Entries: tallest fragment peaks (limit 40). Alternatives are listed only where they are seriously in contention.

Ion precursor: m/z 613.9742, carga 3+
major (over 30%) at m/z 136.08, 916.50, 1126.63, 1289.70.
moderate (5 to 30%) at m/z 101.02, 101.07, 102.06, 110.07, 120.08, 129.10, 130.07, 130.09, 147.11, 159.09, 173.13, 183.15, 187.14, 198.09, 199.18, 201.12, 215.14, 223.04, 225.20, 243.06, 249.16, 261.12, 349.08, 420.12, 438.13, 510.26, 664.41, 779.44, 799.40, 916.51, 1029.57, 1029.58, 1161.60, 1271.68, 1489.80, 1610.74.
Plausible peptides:
1) AC[Trioxidation]QSIYPLHDVYVRK, probability 90%
Mods: trioxidation on C2
Molecular formula: C81H126N22O25S
Monoisotopic mass: 1838.8985 Da
Precursor error: +1.2 ppm
Bond coverage: 10 of 14
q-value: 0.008
Species: Danio rerio
Observed mass: 1838.901 Da
Order not shown by the fragments: A1-C2, V11-R14
Annotation:
mz,ion
101.07,imm. Q
110.07,imm. H
129.10,y1-H2O
130.09,y1-NH3
136.08,imm. Y
147.11,y1
173.13,SI-CO internal
201.12,SI internal
223.04,b2
261.12,YP internal
420.12,b4-H2O
438.13,b4
664.41,y5
779.44,y6
916.50,y7
1029.58,y8
1126.63,y9
1271.68,y10-H2O
1289.70,y10
1489.80,y12

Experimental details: Taxon: Danio rerio. Sample conditions: material: larval heads. Protein cleavage by trypsin. MS instrument: Q Exactive. Charge deconvolution was applied to those fragments whose charge was readable.